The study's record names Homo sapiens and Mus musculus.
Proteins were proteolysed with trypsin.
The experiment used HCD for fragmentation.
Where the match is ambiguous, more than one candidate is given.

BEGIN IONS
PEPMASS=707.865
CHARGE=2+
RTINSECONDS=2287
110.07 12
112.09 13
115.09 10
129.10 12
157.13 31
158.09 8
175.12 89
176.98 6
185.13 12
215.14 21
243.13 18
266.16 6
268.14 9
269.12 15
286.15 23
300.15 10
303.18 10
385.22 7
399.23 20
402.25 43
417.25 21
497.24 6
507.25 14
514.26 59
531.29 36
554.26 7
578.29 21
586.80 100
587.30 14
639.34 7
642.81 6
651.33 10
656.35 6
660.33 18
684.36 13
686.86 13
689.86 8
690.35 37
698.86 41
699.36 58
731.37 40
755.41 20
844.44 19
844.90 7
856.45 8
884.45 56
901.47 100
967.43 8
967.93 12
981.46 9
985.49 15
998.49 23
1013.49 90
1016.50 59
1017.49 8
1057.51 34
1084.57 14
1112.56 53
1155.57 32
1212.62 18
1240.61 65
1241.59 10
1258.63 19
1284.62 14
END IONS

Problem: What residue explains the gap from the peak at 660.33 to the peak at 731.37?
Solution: The gap equals 71.04 and corresponds to alanine (A), which has a residue mass of 71.04.

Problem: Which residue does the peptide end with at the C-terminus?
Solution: R (arginine).

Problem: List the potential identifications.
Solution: LERDGLAEEVQR [firm, 99%]

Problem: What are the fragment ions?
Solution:
175.12 y1
303.18 y2
402.25 y3
531.29 y4
660.33 y5
731.37 y6
901.47 y8
1016.50 y9
586.80 y10^2
651.33 y11^2
243.13 b2
399.23 b3
514.26 b4
684.36 b6
755.41 b7
884.45 b8
1013.49 b9
507.25 b9^2
1112.56 b10
1240.61 b11
158.09 y1-17
286.15 y2-17
385.22 y3-17
998.49 y9-18
1155.57 y10-17
578.29 y10-17^2
1284.62 y11-17
642.81 y11-17^2
497.24 b4-17
554.26 b5-17
215.14 a2
856.45 a8
985.49 a9
1084.57 a10
1212.62 a11
698.86 prec-18^2
699.36 prec-17^2
157.13 int LA-28
185.13 int LA
112.09 imm R-17

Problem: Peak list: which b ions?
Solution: b2, b3, b4, b6, b7, b8, b9, b10 and b11.